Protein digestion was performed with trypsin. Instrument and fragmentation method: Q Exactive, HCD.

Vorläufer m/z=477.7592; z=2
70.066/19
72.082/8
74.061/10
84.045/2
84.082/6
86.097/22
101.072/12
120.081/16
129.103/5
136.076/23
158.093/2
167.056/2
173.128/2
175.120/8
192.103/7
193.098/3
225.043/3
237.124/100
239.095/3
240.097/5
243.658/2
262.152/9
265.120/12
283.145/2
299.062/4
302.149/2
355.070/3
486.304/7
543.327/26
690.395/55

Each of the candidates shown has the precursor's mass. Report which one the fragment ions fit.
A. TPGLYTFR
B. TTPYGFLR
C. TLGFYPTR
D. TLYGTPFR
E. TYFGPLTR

E.

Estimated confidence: 0.99
Peaks accounted for:
m/z 70.066: P immonium
m/z 74.061: a_1
m/z 86.097: L/I immonium
m/z 120.081: F immonium
m/z 136.076: Y immonium
m/z 158.093: y_1-NH3
m/z 175.120: y_1
m/z 237.124: a_2
m/z 243.658: y_4^2
m/z 265.120: b_2
m/z 302.149: int FGP
m/z 486.304: y_4
m/z 543.327: y_5
m/z 690.395: y_6